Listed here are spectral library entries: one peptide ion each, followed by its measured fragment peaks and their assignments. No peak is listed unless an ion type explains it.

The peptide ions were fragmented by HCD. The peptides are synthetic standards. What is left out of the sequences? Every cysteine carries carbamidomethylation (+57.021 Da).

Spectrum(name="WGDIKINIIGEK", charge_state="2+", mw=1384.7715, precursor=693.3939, peaks={129.102: (691, "y1-H2O"), 130.086: (217, "y1-NH3"), 147.113: (458, "y1"), 159.092: (768, "W immonium"), 187.071: (37, "internal GE"), 200.140: (36, "internal IN-CO"), 228.134: (133, "internal IN"), 242.186: (95, "internal IK"), 244.108: (110, "b2"), 258.145: (155, "y2-H2O"), 276.155: (153, "y2"), 300.157: (34, "internal IGE"), 315.165: (41, "y3-H2O"), 333.177: (995, "y3"), 341.218: (177, "internal INI"), 359.135: (999, "b3"), 398.239: (33, "internal NIIG"), 444.224: (383, "a4"), 446.261: (447, "y4"), 449.277: (34, "y8-NH3++"), 454.302: (31, "internal INII"), 457.787: (226, "y8++"), 469.312: (107, "internal IKIN"), 472.220: (166, "b4"), 514.329: (319, "y9++"), 559.346: (152, "y5"), 571.843: (177, "y10++"), 583.288: (100, "b5-NH3"), 600.355: (513, "y11++"), 656.367: (52, "y6-NH3"), 673.388: (586, "y6"), 684.385: (126, "parent-H2O++"), 684.880: (675, "parent-NH3++"), 696.376: (107, "b6-NH3"), 713.397: (177, "b6"), 768.467: (86, "y7-H2O"), 786.472: (974, "y7"), 810.411: (162, "b7-NH3"), 827.444: (154, "b7"), 912.535: (42, "a8"), 914.567: (737, "y8"), 923.500: (147, "b8-NH3"), 940.527: (229, "b8"), 1027.652: (237, "y9"), 1036.583: (39, "b9-NH3"), 1053.608: (111, "b9"), 1093.604: (35, "b10-NH3"), 1110.628: (47, "b10"), 1142.677: (130, "y10"), 1199.699: (233, "y11"), 1239.665: (44, "b11")})
P(correct): 0.99

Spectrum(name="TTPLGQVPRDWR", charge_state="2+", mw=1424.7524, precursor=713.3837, peaks={112.087: (12, "R-NH3 immonium"), 175.105: (17, "a2"), 175.121: (72, "y1"), 183.149: (36, "internal PL-CO"), 203.102: (26, "b2"), 211.143: (25, "internal PL"), 268.166: (14, "internal PLG"), 282.145: (20, "b3-H2O"), 343.189: (14, "y2-H2O"), 344.169: (28, "y2-NH3"), 361.198: (999, "y2"), 396.223: (30, "internal PLGQ"), 495.293: (26, "internal PLGQV"), 507.267: (14, "y8++"), 603.823: (92, "y10-NH3++"), 612.336: (188, "y10++"), 662.860: (20, "y11++"), 679.374: (11, "b7-H2O"), 704.374: (52, "parent-H2O++"), 704.877: (56, "parent-NH3++"), 729.381: (25, "y5"), 811.421: (25, "y6-NH3"), 996.497: (53, "y8-NH3"), 1013.533: (19, "y8"), 1065.568: (651, "b10"), 1109.575: (16, "y9-NH3"), 1206.637: (26, "y10-NH3"), 1223.659: (35, "y10"), 1251.642: (18, "b11")})
P(correct): 0.99

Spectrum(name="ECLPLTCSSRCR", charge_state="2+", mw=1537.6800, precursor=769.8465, peaks={112.087: (42, "R-NH3 immonium"), 175.119: (115, "y1"), 183.149: (59, "internal LP-CO"), 211.144: (47, "internal LP"), 262.086: (70, "a2"), 272.070: (161, "b2-H2O"), 290.080: (509, "b2"), 294.181: (27, "internal PLT-H2O"), 312.191: (33, "internal PLT"), 335.148: (71, "y2"), 385.157: (77, "b3-H2O"), 403.164: (97, "b3"), 463.702: (29, "y7++"), 482.206: (27, "b4-H2O"), 559.767: (25, "y9-H2O++"), 560.255: (268, "y9-NH3++"), 568.768: (602, "y9++"), 595.287: (27, "b5-H2O"), 616.796: (96, "y10-NH3++"), 625.310: (153, "y10++"), 648.285: (57, "y5-NH3"), 665.319: (30, "y5"), 696.328: (27, "b6-H2O"), 696.815: (24, "y11-NH3++"), 705.324: (457, "y11++"), 760.842: (999, "parent-H2O++"), 808.318: (108, "y6-NH3"), 825.346: (33, "y6"), 909.366: (243, "y7-NH3"), 926.391: (40, "y7"), 1022.451: (98, "y8-NH3"), 1118.504: (29, "y9-H2O"), 1119.502: (553, "y9-NH3"), 1136.535: (160, "y9"), 1204.538: (27, "b10"), 1231.585: (19, "y10-H2O"), 1232.593: (83, "y10-NH3"), 1364.582: (50, "b11")})
P(correct): 0.99